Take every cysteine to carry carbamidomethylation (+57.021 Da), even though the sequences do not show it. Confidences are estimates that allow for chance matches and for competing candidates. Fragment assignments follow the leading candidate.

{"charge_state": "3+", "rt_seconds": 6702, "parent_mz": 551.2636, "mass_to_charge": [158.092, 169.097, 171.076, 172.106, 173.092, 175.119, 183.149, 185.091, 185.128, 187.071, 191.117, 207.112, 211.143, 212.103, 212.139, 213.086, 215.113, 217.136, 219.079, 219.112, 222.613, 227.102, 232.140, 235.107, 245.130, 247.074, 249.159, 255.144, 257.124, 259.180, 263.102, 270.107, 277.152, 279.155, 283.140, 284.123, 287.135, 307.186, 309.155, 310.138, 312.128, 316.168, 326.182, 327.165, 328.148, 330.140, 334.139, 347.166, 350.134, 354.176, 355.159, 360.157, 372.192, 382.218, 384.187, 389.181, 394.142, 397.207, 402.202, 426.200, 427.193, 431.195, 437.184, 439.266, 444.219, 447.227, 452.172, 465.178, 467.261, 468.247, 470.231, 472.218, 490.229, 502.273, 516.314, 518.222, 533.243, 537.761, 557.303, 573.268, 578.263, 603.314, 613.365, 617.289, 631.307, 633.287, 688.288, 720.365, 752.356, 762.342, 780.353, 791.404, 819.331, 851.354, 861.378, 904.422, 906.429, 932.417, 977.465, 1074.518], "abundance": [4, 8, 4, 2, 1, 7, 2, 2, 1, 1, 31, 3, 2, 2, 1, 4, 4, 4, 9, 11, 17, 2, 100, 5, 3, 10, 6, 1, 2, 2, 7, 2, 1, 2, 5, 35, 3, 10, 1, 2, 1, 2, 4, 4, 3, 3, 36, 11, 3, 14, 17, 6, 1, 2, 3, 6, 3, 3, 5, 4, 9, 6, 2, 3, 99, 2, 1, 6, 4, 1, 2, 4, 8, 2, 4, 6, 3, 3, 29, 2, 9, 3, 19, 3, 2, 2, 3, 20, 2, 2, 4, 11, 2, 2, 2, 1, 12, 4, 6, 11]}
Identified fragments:
  232.140 y2
  444.219 y4
  334.139 b3
  284.123 internal PAD
  191.117 a2
  557.303 y5
  720.365 y6
  355.159 internal PADA
  222.613 y4^2+
  906.429 y8
  219.112 b2
  347.166 y3
  791.404 y7
  1074.518 y10
  247.074 internal DM
  427.193 y4-NH3
  578.263 b5
  219.079 internal DM-CO
  169.097 internal PA
  175.119 y1
  263.102 internal FD
  518.222 internal PADAY
  465.178 b4
  360.157 internal DML
  249.159 internal YL-CO
  977.465 y9
  235.107 internal AY
  158.092 y1-NH3
  213.086 internal PD
  932.417 b9
  215.113 y2-NH3
  217.136 internal ML-CO
  330.140 y3-NH3
  397.207 internal LPAD
  394.142 internal FDM
  537.761 y10^2+
  350.134 internal DAY
  207.112 internal AY-CO
  245.130 internal ML
  631.307 internal PADAYL
  437.184 a4
  279.155 y5^2+
  211.143 internal LP
  183.149 internal LP-CO
  270.107 internal PDG
  185.091 internal PD-CO
  861.378 b8
  904.422 a9
  187.071 internal AD
  277.152 internal YL
Top hit: AFDMLPADAYLPDGR - high
Matched intensity: 78%; Bond coverage: 13 of 14; Source protein: Alkyl hydroperoxide reductase C (SPO3383, Q5LN29); Protein positions: 107-121
Probable co-eluting peptide: FPETAAYFLPGGAAIK (3+, m/z 551.63): y6 516.314, y7 613.365, b6 617.289, b7 780.353

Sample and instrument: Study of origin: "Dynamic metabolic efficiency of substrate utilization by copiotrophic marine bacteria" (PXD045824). The study covers Alteromonas macleodii and Ruegeria pomeroyi DSS-3. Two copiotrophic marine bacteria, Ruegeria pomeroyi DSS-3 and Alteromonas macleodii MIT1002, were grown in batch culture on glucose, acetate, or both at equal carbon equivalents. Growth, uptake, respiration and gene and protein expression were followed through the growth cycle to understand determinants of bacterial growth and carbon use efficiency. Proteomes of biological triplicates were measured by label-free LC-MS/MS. The sample: strain: DSS-3; material: cells; medium: acetate. Peptides were generated by digestion with trypsin. Analysis was carried out on Orbitrap Fusion.